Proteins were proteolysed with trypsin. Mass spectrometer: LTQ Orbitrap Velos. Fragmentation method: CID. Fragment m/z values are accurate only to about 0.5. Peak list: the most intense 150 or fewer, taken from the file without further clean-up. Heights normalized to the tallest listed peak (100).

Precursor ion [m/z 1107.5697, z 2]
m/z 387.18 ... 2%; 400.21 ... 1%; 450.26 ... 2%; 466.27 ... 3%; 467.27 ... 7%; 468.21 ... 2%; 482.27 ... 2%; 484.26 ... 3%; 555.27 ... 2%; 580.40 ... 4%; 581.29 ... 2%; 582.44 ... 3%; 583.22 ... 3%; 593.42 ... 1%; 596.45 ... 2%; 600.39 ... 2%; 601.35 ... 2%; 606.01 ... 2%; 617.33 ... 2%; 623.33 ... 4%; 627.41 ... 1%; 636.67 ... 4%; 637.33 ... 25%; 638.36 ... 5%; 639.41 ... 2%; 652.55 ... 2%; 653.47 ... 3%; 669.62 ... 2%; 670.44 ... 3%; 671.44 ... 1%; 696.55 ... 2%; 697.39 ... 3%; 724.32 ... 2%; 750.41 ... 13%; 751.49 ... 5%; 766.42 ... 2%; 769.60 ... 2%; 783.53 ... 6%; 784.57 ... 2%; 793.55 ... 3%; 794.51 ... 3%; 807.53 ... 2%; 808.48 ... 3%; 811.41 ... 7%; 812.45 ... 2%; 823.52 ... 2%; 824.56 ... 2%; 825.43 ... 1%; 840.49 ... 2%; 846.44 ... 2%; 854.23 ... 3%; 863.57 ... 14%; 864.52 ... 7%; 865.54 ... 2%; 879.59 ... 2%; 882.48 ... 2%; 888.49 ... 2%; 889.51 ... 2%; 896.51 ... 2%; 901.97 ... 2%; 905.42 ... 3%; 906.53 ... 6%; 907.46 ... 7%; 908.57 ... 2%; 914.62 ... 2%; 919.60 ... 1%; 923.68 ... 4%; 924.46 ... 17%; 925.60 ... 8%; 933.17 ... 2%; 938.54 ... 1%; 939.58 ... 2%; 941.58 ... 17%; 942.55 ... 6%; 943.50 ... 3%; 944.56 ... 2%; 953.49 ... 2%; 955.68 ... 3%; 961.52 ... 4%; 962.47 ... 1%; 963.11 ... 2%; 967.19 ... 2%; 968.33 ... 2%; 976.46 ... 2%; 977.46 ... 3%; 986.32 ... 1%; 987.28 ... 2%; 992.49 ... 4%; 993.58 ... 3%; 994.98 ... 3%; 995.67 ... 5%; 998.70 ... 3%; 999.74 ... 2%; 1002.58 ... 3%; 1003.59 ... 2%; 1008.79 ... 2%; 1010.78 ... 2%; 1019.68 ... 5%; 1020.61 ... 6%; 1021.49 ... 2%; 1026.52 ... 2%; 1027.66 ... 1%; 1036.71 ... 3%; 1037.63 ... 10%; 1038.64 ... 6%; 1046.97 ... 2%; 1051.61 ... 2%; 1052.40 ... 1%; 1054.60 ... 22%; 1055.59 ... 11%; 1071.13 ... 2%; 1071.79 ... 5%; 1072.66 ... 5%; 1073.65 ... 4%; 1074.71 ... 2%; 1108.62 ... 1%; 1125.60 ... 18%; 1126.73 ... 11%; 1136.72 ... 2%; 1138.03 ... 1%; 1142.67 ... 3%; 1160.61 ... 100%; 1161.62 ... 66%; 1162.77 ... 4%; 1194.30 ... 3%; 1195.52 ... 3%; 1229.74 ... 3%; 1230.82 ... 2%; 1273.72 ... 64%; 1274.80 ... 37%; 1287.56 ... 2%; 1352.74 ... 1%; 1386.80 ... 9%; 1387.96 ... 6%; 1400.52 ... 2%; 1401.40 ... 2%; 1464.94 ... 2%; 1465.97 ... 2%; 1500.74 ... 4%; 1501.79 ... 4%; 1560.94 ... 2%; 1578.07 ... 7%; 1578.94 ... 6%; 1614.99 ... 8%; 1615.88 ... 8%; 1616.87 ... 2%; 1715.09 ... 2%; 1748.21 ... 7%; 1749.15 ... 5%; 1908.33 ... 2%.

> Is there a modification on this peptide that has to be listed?
Yes. The peptide carries the following: carbamidomethylation on C18 and carbamidomethylation on C19.

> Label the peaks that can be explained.
1160.61 [y10] | 1161.62 [y10 13C] | 1273.72 [y11] | 1274.80 [y11 13C] | 637.33 [y5] | 1054.60 [b10] | 1125.60 [b11] | 924.46 [b9-17] | 941.58 [b9] | 863.57 [y7] | 750.41 [y6] | 1126.73 [b11 13C] | 1055.59 [b10 13C] | 1037.63 [b10-17] | 1386.80 [y12] | 1614.99 [y14] | 1615.88 [y14 13C] | 925.60 [b9-17 13C] | 811.41 [b8-17] | 864.52 [y7 13C] | 467.27 [y3] | 1038.64 [b10-17 13C] | 1387.96 [y12 13C] | 942.55 [b9 13C] | 638.36 [y5 13C] | 1072.66 [y9-17] | 751.49 [y6 13C] | 992.49 [y8] | 1073.65 [y9-17 13C] | 580.40 [y4] | 582.44 [b6-18] | 1142.67 [y10-18] | 484.26 [b5-17] | 697.39 [b7-17] | 993.58 [y8 13C] | 600.39 [b6] | 1464.94 [b14] | 1465.97 [b14 13C] | 812.45 [b8-17 13C] | 468.21 [y3 13C]

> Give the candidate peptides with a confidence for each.
1) TAVDNVNNIIAPEIIGLC(cam)C(cam)K (almost certain)

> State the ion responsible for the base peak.
mz=1160.61; ion=y10; description=the last 10 residues (APEIIGLCCK), charge 1+